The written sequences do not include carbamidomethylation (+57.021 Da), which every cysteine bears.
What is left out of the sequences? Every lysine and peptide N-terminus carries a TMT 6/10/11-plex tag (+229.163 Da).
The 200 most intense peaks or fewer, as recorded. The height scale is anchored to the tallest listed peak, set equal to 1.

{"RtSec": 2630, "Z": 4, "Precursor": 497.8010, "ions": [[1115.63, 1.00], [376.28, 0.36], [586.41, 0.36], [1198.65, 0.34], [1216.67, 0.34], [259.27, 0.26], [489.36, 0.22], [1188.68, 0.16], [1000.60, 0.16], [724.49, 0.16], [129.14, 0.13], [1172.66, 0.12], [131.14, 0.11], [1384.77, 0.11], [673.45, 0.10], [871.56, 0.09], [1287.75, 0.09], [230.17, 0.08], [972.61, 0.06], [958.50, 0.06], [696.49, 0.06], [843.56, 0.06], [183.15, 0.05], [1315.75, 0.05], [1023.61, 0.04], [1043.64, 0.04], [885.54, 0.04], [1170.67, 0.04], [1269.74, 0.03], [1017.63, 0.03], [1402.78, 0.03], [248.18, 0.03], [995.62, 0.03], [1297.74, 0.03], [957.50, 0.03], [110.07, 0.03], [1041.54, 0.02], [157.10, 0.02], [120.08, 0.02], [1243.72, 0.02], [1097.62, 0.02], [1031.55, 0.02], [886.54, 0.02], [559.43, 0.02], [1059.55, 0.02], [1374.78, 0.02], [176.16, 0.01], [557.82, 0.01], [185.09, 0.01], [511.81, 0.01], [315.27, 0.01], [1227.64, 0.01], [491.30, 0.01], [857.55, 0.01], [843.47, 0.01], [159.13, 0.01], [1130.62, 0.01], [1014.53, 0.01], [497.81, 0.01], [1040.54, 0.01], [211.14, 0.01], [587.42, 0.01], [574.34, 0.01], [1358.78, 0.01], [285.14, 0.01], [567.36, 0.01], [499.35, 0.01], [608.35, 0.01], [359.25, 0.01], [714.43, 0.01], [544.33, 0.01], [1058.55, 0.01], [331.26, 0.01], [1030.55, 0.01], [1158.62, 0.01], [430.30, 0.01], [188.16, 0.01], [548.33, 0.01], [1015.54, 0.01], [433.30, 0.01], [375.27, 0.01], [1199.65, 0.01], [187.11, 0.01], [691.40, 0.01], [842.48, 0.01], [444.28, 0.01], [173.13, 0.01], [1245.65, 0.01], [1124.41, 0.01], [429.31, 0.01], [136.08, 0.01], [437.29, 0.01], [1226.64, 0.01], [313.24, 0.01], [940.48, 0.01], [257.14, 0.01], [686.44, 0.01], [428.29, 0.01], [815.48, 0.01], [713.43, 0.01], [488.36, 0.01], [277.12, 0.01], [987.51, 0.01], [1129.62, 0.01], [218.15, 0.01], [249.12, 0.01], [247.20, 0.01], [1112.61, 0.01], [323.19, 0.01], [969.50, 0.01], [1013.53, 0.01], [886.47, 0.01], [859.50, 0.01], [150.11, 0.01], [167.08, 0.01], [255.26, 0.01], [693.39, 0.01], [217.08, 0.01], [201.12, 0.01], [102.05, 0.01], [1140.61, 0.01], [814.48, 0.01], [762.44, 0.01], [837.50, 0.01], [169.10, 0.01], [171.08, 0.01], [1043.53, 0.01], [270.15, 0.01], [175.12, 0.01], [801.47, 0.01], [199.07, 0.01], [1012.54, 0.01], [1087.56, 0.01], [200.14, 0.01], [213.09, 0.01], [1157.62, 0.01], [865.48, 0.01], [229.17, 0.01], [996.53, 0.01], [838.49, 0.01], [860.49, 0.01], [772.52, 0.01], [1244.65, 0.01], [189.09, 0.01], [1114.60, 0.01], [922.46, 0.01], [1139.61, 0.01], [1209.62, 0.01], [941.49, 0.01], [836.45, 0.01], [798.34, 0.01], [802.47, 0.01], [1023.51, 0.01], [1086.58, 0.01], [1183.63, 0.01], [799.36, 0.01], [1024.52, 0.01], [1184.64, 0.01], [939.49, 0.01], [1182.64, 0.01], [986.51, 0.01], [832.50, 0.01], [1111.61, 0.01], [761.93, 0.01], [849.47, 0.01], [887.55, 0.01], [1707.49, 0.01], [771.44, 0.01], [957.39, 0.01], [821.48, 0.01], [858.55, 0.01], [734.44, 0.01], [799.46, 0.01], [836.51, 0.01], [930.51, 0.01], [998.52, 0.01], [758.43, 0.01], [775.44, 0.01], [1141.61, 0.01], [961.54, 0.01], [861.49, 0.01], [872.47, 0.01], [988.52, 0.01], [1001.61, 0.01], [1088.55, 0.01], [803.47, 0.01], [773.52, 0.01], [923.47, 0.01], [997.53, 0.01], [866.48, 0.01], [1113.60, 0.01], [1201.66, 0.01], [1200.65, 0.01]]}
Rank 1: KHFEDTVSPIK
P(correct): 0.99
Modified residues: only the fixed ones
Chemical formula: C83[13C]12H153N18[15N]3O24
Precursor error: +1.9 ppm
Bond coverage: 9 of 10
Annotated peaks: 376.28 [y1] | 489.36 [y2] | 586.41 [y3] | 673.45 [y4] | 772.52 [y5] | 437.29 [y6(2+)] | 724.49 [b2] | 871.56 [b3] | 1000.60 [b4] | 1115.63 [b5] | 1216.67 [b6] | 1315.75 [b7] | 1402.78 [b8] | 359.25 [y1-NH3] | 1097.62 [b5-H2O] | 1297.74 [b7-H2O] | 1384.77 [b8-H2O] | 559.43 [a1] | 696.49 [a2] | 843.56 [a3] | 972.61 [a4] | 1188.68 [a6] | 1287.75 [a7] | 1374.78 [a8] | 157.10 [internal SP-CO] | 167.08 [internal SP-H2O] | 169.10 [internal VS-H2O] | 173.13 [internal TV-CO] | 183.15 [internal PI-CO] | 185.09 [internal SP] | 187.11 [internal VS] | 189.09 [internal DT-CO] | 199.07 [internal DT-H2O] | 201.12 [internal TV] | 211.14 [internal PI] | 217.08 [internal DT] | 249.12 [internal FE-CO] | 257.14 [internal HF-CO] | 277.12 [internal FE] | 285.14 [internal HF] | 102.05 [Imm-E] | 110.07 [Imm-H] | 120.08 [Imm-F] | 230.17 [cleaved tag] | 129.14 [reporter] | 131.14 [reporter] | 587.42 [y3 13C] | 773.52 [y5 13C] | 1001.61 [b4 13C]

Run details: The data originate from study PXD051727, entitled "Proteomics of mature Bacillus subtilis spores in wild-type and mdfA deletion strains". Species: Bacillus subtilis PY79. Sample details: strain: PY79; material: mature spores; extract: high pH reversed-phase peptide fraction; fraction: 5. The peptides come from proteins digested with trypsin. Instrument: Orbitrap Fusion.